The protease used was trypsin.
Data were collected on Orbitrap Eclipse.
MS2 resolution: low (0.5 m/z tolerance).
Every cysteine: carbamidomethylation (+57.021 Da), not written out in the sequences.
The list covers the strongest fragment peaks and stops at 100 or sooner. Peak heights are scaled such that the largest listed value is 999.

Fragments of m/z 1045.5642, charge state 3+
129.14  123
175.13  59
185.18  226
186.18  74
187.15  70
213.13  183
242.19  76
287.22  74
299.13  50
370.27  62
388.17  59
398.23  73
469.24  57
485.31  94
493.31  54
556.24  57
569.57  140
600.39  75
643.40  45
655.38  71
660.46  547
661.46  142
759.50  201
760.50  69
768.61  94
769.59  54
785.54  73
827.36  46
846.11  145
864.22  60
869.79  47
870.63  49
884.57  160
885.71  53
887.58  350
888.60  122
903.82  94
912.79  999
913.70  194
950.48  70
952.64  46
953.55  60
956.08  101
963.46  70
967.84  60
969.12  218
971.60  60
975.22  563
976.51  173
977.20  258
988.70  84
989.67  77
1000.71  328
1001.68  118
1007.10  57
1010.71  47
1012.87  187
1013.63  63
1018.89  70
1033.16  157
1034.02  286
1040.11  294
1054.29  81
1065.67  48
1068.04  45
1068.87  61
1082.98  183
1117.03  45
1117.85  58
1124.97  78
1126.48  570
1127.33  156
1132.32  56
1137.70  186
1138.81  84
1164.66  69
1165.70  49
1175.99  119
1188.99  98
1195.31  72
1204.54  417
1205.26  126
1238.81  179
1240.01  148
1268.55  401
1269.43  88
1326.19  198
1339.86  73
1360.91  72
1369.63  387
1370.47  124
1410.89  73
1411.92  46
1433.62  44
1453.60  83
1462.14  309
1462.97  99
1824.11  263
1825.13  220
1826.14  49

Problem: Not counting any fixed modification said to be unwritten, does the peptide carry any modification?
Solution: No reportable modification.

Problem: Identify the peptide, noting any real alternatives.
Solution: VLGQSDGAGVSVLKPSTQATTHLQVPSSLTR (0.99)

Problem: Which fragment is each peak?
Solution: y1 (175.13), a2 (185.18), b2 (213.13), a3 (242.19), a4 (370.27), b4 (398.23), b5 (485.31), y10++ (569.57), b6 (600.39), y6-NH3 (643.40), y6 (660.46), y6 M+1 (661.46), y7 (759.50), y7 M+1 (760.50), b9 (785.54), y25+++ (846.11), y16++ (864.22), y8-NH3 (870.63), b10 (884.57), b10 M+1 (885.71), y8 (887.58), y8 M+1 (888.60), y17++ (912.79), b11-H2O (953.55), y28+++ (956.08), b11 (971.60), y29+++ (975.22), y18++ (976.51), y9 (1000.71), y9 M+1 (1001.68), y30+++ (1012.87), y19++ (1033.16), b22++ (1068.04), y20++ (1082.98), b23++ (1124.97), y21++ (1126.48), y10 (1137.70), y10 M+1 (1138.81), y22++ (1175.99), b24++ (1188.99), y23-H2O++ (1195.31), y23++ (1204.54), y11 (1238.81), y25++ (1268.55), y26++ (1326.19), y12 (1339.86), y27++ (1369.63), y13 (1410.89), y13 M+1 (1411.92), y28++ (1433.62), y29++ (1462.14), y17 (1824.11), y17 M+1 (1825.13)

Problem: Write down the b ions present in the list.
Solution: b2, b4, b5, b6, b9, b10, b11, b22, b23 and b24.

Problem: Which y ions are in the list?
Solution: y1, y6, y7, y8, y9, y10, y11, y12, y13, y16, y17, y18, y19, y20, y21, y22, y23, y25, y26, y27, y28, y29 and y30.

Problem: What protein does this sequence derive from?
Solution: Uncharacterized protein (TGME49_226990, S8EXS4), residues 573 to 603.

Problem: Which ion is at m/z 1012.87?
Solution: m/z 1012.87 corresponds to y30+++, i.e. the last 30 residues (LGQSDGAGVSVLKPSTQATTHLQVPSSLTR), charge 3+.